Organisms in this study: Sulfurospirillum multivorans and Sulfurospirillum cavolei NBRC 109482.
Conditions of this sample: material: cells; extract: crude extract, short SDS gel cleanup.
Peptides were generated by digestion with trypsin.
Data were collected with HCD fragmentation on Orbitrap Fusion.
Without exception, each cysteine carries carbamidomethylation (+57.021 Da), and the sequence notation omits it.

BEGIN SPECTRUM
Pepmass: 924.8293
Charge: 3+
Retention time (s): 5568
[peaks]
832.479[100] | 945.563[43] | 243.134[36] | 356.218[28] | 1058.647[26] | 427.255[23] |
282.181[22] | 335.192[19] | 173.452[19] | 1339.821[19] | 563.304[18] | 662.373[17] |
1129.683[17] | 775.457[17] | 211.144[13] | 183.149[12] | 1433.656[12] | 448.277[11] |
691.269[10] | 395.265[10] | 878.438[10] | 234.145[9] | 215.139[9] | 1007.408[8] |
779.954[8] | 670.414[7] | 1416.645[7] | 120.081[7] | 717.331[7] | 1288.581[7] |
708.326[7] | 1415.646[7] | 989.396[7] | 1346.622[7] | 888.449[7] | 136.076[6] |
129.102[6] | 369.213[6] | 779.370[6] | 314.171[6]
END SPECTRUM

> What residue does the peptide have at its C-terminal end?
Lysine [K].

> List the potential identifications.
LEIAPNSYNDTQSPLALIGLVDITSK, probability 0.99

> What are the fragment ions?
234.145  y2
335.192  y3
448.277  y4
563.304  y5
662.373  y6
775.457  y7
832.479  y8
945.563  y9
1058.647  y10
1129.683  y11
1339.821  y13
670.414  y13^2
243.134  b2
356.218  b3
427.255  b4
888.449  b8
1346.622  b12
1433.656  b13
129.102  y1-18
1415.646  b13-18
215.139  a2
183.149  PL-28 internal
211.144  PL internal
282.181  IAP internal
314.171  EIA internal
369.213  SPLA internal
395.265  PLAL internal
691.269  PNSYND internal
136.076  imm(Y)
1416.645  b13-18 iso1

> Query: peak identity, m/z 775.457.
m/z 775.457, ion y7, the last 7 residues (LVDITSK), charge 1+.

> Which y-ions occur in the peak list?
y2, y3, y4, y5, y6, y7, y8, y9, y10, y11 and y13.

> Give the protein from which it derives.
DUF945 domain-containing protein (SMUL_0595, A0AA86AJI4, Sulfurospirillum multivorans), residues 388 to 413.